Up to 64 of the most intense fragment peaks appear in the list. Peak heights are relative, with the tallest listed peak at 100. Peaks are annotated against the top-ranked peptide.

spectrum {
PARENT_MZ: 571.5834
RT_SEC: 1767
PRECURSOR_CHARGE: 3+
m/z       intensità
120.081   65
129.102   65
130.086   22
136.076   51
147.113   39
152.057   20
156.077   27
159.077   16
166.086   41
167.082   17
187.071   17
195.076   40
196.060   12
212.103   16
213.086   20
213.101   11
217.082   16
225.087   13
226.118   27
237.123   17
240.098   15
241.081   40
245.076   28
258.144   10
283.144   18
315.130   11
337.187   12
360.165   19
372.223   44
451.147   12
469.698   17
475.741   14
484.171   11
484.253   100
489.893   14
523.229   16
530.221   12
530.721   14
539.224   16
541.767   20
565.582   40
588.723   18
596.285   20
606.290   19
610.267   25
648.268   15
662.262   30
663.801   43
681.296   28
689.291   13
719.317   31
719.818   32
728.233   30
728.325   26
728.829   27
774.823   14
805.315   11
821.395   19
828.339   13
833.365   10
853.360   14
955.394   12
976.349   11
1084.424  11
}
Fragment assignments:
147.113,y1 +K
372.223,y3 +PQ
484.253,y7++
541.767,y8++ +D
606.290,y9++ +E
663.801,y10++ +D
728.325,y11++ +E
129.102,y1-H2O
130.086,y1-NH3
258.144,y2-NH3
475.741,y7-NH3++
719.317,y11-H2O++
240.098,b2-H2O
241.081,b2-NH3
484.171,b4-H2O
728.233,b6-H2O
588.723,b9-H2O++
662.262,b10-H2O++
774.823,b12-H2O++
565.582,precursor-H2O+++
217.082,int. ED-CO
226.118,int. PQ
245.076,int. ED
596.285,int. YREF
120.081,immonium F
136.076,immonium Y
719.818,y11-H2O++ M+1
728.829,y11++ M+1
Interpretation: QEEDEDYREFPQK [99%]
Molecular formula: C73H105N19O29
Matched intensity: 60%
Bond coverage: 7 of 12
Protein: Zinc finger protein 512 (ZNF512, Q96ME7)
Protein's organism: Homo sapiens
Precursor neutral mass: 1711.728 Da
Stretches of unproven order: Q1-E2, Y7-F10, P11-Q12

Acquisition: Taxonomy: Homo sapiens. Recorded for this sample: material: peripheral blood mononuclear cell nuclear extract; treatment: none (nuclear proteome); extract: nuclear extract, FASP digest; method: label-free, SAX fractionation; fraction: SAX pH 3. Proteins were digested with trypsin. Fragmentation: HCD.